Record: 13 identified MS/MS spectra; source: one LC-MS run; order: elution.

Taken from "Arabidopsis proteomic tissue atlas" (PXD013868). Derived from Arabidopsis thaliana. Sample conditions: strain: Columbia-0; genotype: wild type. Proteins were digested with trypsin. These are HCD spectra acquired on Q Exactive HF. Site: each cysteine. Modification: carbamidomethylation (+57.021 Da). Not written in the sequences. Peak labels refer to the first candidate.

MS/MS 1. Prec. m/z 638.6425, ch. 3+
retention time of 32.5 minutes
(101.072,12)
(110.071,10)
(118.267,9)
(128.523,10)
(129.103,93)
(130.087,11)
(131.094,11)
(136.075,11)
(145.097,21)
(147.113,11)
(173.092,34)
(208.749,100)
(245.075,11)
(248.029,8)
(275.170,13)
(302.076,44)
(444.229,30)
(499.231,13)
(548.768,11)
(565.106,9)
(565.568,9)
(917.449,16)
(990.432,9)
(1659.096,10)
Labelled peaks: Q immonium at 101.072, H immonium at 110.071, y1-H2O at 129.103, y1-NH3 at 130.087, y1 at 147.113, b3^2 at 173.092, y2 at 275.170, b8^2 at 499.231, b9^2 at 548.768, y8 at 917.449
What it could be:
1. KTDEEEHKVADEVEQK	90%
Elemental formula: C79H128N22O33; Intensity explained: 43%

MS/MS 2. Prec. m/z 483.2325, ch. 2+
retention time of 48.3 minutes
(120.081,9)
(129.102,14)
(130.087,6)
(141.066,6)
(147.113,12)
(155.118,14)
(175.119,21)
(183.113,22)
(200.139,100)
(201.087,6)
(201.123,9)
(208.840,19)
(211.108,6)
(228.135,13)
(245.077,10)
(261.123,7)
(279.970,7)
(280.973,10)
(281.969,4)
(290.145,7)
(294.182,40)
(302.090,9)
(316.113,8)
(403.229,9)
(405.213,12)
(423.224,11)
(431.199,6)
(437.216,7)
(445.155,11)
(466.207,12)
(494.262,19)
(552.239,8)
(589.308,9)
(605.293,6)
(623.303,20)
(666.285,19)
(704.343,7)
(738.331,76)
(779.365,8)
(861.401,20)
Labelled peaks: F immonium at 120.081, y1-H2O at 129.102, y1-NH3 at 130.087, y1 at 147.113, a2 at 200.139, int EA at 201.087, b2-NH3 at 211.108, b2 at 228.135, int DE at 245.077, y2 at 294.182, int DEA at 316.113, y3-H2O at 405.213, y3 at 423.224, int DEAE at 445.155, y4 at 494.262, y5-H2O at 605.293, y5 at 623.303, y6 at 738.331
What it could be:
1. NLDEAEFK	99%
Elemental formula: C42H64N10O16; Intensity explained: 61%

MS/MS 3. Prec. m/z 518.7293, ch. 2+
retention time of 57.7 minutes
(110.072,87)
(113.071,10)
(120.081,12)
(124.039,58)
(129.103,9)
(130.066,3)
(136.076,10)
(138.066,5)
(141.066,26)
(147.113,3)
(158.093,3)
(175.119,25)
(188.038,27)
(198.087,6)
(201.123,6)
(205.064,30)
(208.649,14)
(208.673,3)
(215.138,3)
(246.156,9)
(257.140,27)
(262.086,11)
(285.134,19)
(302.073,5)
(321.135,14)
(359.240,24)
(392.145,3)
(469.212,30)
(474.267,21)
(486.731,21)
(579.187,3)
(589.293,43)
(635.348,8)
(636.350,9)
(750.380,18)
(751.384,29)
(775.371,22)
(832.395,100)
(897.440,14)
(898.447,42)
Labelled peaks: b2-CH4SO at 141.066, y1-NH3 at 158.093, y1 at 175.119, b3-CH4SO at 198.087, b2 at 205.064, y2 at 246.156, b3 at 262.086, y3 at 359.240, y4 at 474.267, prec-CH4SO^2 at 486.731, y5 at 589.293, y6 at 775.371, y7 at 832.395
What it could be:
1. GM[Oxidation]GWDDLAR	99%
Elemental formula: C43H65N13O15S; Intensity explained: 42%

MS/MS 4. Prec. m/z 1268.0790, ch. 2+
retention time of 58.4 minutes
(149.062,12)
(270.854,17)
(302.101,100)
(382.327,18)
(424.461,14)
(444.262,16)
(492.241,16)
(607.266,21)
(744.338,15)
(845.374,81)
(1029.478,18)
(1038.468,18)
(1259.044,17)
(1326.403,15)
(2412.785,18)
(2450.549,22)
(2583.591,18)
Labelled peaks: y4 at 492.241, y5 at 607.266, y6 at 744.338, y7 at 845.374, y9 at 1029.478, y20^2 at 1038.468
What it could be:
1. TASAEGLSTNTGEEASAITHDETSR	90%
Elemental formula: C100H163N31O46; Intensity explained: 39%

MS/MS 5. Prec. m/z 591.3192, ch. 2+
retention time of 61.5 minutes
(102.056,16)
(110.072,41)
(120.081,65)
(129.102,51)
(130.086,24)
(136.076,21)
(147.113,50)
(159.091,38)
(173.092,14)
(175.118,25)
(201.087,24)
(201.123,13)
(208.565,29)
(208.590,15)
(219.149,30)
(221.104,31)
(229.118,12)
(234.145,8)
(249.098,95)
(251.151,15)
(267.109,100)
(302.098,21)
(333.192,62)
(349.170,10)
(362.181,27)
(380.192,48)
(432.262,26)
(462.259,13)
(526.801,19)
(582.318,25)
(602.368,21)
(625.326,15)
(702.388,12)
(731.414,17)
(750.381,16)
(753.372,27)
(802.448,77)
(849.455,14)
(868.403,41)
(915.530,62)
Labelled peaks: a1 at 102.056, H immonium at 110.072, y1-H2O at 129.102, y1-NH3 at 130.086, y1 at 147.113, W immonium at 159.091, int AE-CO at 173.092, int AE at 201.087, b2-H2O at 249.098, int HL at 251.151, b2 at 267.109, y2 at 333.192, b3-H2O at 362.181, b3 at 380.192, y3 at 432.262, y9^2 at 526.801, prec-H2O^2 at 582.318, y5 at 602.368, y6 at 731.414, b7 at 750.381, y7 at 802.448, b8 at 849.455, y8 at 915.530
What it could be:
1. EHLAEGIVWK	99%
Elemental formula: C55H84N14O15; Intensity explained: 69%

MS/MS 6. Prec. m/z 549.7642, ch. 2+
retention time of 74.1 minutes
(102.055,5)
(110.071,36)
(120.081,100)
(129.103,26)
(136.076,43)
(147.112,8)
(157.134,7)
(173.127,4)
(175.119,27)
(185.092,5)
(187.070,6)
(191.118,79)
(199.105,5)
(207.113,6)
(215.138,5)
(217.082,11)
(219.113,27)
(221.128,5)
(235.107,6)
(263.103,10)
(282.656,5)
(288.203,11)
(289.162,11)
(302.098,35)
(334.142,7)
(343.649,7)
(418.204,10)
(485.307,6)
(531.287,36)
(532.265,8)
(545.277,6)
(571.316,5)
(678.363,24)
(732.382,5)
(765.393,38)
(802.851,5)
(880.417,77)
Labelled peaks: E immonium at 102.055, F immonium at 120.081, y1 at 175.119, a2 at 191.118, int SF-CO at 207.113, b2 at 219.113, int SF at 235.107, int FD at 263.103, y2 at 289.162, b3 at 334.142, y3 at 418.204, y4 at 531.287, y5 at 678.363, y6 at 765.393, y7 at 880.417
What it could be:
1. AFDSFLENR	99%
Elemental formula: C49H71N13O16; Intensity explained: 64%

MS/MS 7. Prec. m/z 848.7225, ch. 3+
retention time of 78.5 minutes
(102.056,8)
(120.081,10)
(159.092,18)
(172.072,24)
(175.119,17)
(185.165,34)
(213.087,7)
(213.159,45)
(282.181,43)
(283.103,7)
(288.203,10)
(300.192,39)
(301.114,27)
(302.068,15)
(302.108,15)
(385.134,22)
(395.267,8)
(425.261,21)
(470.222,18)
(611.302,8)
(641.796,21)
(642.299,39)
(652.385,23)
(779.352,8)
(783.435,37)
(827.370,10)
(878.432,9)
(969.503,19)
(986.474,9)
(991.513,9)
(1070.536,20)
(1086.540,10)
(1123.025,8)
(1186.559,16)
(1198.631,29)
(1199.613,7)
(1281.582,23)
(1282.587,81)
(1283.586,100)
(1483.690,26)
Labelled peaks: E immonium at 102.056, W immonium at 159.092, b2 at 172.072, y1 at 175.119, b3-H2O at 283.103, y2 at 288.203, b3 at 301.114, b4-NH3 at 385.134, y3 at 425.261, y5 at 652.385, y6 at 783.435, y7 at 969.503
What it could be:
1. NGETYNGHLVNCDTWMNIHLR	90%
Elemental formula: C108H162N34O34S2; Intensity explained: 26%

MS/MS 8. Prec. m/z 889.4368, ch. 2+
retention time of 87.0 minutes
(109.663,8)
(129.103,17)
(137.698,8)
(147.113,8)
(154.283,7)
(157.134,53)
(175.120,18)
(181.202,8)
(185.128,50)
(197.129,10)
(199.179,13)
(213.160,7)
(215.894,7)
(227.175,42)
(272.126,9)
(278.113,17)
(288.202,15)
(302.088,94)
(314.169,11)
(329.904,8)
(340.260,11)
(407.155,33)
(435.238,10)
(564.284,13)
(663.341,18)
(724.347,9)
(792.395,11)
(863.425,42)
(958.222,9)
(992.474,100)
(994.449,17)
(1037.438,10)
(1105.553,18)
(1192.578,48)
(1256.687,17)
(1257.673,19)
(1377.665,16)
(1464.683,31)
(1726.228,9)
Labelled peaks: a2 at 157.134, y1 at 175.120, b2 at 185.128, y2 at 288.202, b3 at 314.169, y3 at 435.238, y4 at 564.284, y5 at 663.341, y13-NH3^2 at 724.347, y6 at 792.395, y7 at 863.425, y8 at 992.474, y9 at 1105.553, y10 at 1192.578, y12 at 1377.665, y13 at 1464.683
What it could be:
1. ALESGQSIEAEVEM[Oxidation]LR	99%
Elemental formula: C73H124N20O29S; Intensity explained: 54%

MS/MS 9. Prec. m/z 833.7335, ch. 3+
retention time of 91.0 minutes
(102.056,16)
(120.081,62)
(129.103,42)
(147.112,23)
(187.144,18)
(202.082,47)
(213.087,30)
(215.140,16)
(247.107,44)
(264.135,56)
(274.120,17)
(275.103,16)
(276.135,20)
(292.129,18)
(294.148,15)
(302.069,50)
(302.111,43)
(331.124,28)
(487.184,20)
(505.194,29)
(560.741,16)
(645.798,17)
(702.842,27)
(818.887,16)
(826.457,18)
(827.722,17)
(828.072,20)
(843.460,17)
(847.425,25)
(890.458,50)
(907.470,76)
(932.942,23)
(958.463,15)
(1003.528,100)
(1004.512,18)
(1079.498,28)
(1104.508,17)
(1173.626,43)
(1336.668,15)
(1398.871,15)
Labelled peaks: E immonium at 102.056, F immonium at 120.081, y1-H2O at 129.103, y1 at 147.112, a2 at 264.135, b2-H2O at 274.120, b2-NH3 at 275.103, y2-H2O at 276.135, b2 at 292.129, y2 at 294.148, b4-NH3 at 505.194, y13^2 at 818.887, prec-H2O^3 at 827.722, y7 at 907.470, y15^2 at 932.942
What it could be:
1. QYETLDLFTNETHPQFQLM[Oxidation]K	90%
Elemental formula: C112H167N27O36S; Intensity explained: 38%

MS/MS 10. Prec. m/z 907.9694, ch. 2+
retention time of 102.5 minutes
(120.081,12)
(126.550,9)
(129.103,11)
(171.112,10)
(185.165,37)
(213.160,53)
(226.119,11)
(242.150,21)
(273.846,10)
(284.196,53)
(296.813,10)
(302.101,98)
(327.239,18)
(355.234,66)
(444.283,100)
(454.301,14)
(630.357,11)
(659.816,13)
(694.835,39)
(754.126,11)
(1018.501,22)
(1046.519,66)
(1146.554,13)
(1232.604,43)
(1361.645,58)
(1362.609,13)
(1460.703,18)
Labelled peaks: y1-H2O at 129.103, int VA at 171.112, a2 at 185.165, b2 at 213.160, int VAA at 242.150, b3 at 284.196, a4 at 327.239, b4 at 355.234, y4 at 444.283, b5 at 454.301, y5 at 630.357, y8 at 1018.501, y10 at 1232.604, y11 at 1361.645, y12 at 1460.703
What it could be:
1. LVAAVEDVCDLWPTVK	99%
Elemental formula: C82H131N19O25S; Intensity explained: 64%

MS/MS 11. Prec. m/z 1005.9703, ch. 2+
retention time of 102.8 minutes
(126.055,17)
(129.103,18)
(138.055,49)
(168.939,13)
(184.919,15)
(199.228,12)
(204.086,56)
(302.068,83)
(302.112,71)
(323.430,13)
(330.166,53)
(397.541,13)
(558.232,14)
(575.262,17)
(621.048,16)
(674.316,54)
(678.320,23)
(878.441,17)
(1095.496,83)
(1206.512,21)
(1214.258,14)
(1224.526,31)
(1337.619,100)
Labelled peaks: y1-H2O at 129.103, b3 at 330.166, b6 at 674.316, y6 at 678.320, y8 at 878.441, y10 at 1095.496, y11-H2O at 1206.512, y11 at 1224.526, y12 at 1337.619
What it could be:
1. TDIMNVLEGCSLTSDDLK	90%
Elemental formula: C82H139N21O33S2; Intensity explained: 50%

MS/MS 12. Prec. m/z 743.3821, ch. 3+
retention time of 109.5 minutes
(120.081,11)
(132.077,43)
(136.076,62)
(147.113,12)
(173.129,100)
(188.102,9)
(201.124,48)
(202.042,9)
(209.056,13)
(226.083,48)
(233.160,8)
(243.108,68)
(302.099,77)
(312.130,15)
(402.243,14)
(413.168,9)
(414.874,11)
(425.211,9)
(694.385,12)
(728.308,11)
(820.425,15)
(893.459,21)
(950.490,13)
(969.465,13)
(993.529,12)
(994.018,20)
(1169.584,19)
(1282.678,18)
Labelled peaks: F immonium at 120.081, b2-NH3 at 226.083, b2 at 243.108, b3-H2O at 312.130, y3 at 402.243, b4-H2O at 425.211, y15^2 at 893.459, y8 at 969.465, y17^2 at 993.529, y10 at 1169.584, y11 at 1282.678
What it could be:
1. NQSLFDQLLSLDHESVINR	90%
Elemental formula: C96H154N28O33; Intensity explained: 34%

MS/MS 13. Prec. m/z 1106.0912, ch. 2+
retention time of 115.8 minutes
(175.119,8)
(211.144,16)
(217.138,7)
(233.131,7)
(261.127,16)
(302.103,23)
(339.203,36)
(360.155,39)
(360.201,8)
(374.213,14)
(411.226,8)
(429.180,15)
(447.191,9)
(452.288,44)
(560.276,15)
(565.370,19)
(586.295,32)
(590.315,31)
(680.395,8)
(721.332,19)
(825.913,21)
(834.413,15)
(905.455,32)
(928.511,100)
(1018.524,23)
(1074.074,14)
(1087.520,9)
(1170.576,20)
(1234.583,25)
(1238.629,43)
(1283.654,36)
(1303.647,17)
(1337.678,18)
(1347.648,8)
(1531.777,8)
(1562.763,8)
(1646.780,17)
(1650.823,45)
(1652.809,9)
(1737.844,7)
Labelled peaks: b2 at 211.144, int M[Oxidation]I-CO at 233.131, int M[Oxidation]I at 261.127, int PLQ at 339.203, b4 at 452.288, b5 at 565.370, y10-NH3^2 at 586.295, y5 at 590.315, b6 at 680.395, y8 at 928.511, b10 at 1170.576, b11 at 1283.654, y11 at 1303.647, y13 at 1531.777, y14 at 1646.780
What it could be:
1. IPLQIDDLDM[Oxidation]IPQISNEIK	90%
Elemental formula: C97H163N23O33S; Intensity explained: 48%